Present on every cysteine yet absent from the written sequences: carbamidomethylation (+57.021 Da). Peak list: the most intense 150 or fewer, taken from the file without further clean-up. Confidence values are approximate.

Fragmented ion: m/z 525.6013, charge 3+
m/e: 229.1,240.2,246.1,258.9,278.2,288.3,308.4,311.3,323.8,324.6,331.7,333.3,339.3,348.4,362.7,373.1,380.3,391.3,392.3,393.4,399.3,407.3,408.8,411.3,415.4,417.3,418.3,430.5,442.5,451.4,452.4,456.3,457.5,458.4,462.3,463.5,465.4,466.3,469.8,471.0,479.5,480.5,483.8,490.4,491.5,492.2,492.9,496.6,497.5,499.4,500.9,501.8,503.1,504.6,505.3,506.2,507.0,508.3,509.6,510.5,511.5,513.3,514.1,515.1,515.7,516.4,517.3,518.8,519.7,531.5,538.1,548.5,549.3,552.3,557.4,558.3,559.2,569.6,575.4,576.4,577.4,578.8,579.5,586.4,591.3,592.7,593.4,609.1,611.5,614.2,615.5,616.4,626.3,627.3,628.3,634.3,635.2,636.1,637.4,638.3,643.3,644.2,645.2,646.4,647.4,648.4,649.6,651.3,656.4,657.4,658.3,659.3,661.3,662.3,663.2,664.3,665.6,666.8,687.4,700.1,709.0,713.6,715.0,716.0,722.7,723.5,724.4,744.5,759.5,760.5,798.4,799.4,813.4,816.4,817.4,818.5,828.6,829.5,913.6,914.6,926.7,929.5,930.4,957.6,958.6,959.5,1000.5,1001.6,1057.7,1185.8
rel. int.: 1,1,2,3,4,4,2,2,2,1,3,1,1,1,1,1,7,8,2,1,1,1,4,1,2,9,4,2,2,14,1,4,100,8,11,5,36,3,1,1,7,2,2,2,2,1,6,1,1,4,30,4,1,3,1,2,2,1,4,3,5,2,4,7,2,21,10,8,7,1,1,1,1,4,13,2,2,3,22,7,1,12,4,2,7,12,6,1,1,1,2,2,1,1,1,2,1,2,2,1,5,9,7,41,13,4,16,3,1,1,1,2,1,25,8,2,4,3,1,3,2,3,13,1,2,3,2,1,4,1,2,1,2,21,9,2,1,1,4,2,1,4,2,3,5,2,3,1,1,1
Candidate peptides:
* MNSEEAPGIALAIMK (confident)
Calculated monoisotopic mass: 1573.7844 Da
Precursor mass error: -1.5 ppm
Backbone bonds with an ion: 9 of 14
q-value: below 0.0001
Measured neutral mass: 1573.782 Da
Residues whose order the peaks leave open: M1-E5, P7-G8
Marked peaks: {"278.2": "y2+", "391.3": "y3+", "392.3": "y3+ iso1", "457.5": "y9++", "462.3": "y4+", "465.4": "b9++", "492.9": "y10++", "500.9": "b10++", "557.4": "b11++ or y11++", "575.4": "y5+", "576.4": "y5+ iso1", "591.3": "b5+", "592.7": "b12++", "644.2": "b6-H2O+", "646.4": "y6+", "647.4": "y6+ iso1", "649.6": "b13++", "662.3": "b6+", "663.2": "b6+ iso1", "715.0": "b14++", "759.5": "y7+", "760.5": "y7+ iso1", "816.4": "y8+ or b8+", "913.6": "y9+", "914.6": "y9+ iso1", "929.5": "b9+", "930.4": "b9+ iso1", "1000.5": "b10+", "1001.6": "b10+ iso1"}

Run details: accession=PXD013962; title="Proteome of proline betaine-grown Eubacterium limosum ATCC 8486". The sample comes from Eubacterium limosum. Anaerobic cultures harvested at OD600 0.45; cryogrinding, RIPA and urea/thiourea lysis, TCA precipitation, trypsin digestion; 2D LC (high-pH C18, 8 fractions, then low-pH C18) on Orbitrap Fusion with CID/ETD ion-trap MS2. Conditions of this sample: strain: ATCC 8486; material: cells; medium: defined medium with 50 mM proline betaine; treatment: growth substrate proline betaine. Protease used: trypsin. The spectra were recorded on Orbitrap Fusion. Fragments were measured at unit resolution, so match them within 0.5 m/z.